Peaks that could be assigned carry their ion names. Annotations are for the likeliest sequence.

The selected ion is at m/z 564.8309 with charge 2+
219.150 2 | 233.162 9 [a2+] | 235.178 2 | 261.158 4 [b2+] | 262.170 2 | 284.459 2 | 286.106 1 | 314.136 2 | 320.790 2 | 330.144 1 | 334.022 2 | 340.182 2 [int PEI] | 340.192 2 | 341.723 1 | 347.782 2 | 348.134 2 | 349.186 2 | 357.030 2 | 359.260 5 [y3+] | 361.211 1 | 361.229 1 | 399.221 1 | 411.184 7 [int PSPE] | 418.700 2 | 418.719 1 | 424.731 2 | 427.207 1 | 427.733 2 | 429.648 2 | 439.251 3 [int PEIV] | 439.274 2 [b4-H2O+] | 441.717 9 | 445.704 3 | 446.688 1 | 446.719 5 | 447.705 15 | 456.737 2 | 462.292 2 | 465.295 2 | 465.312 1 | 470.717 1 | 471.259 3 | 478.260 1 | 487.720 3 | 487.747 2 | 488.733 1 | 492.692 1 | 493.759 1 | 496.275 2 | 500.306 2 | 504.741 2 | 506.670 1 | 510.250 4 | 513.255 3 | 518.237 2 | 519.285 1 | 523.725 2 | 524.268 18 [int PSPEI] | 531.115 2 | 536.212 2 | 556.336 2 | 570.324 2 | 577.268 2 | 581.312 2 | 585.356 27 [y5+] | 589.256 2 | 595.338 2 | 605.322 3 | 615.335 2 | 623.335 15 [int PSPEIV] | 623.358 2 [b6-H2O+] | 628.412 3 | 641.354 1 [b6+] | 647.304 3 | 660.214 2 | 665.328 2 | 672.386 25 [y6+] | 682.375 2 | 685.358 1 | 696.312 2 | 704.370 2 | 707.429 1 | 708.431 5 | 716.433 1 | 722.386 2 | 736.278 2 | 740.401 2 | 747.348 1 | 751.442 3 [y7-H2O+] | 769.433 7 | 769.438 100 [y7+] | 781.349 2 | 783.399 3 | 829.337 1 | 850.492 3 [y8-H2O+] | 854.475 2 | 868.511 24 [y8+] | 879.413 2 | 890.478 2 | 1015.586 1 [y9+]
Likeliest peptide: LFVPSPEIVK (99%)
Molecular formula: C55H89N11O14; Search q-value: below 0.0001; Protein: Polyribonucleotide nucleotidyltransferase 1, mitochondrial (PNPT1, A0AAA9T7E7); Location: 263-272; Precursor neutral mass: 1127.647 Da; Order taken from the database: I8-K10

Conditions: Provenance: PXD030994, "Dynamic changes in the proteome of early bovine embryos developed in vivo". The biological material was derived from Bos taurus. Experimental condition: strain: Holstein (donor dams); material: pooled embryos; setting: developed in vivo; time: blastocyst. enzyme=trypsin. Instrument of acquisition: timsTOF Pro.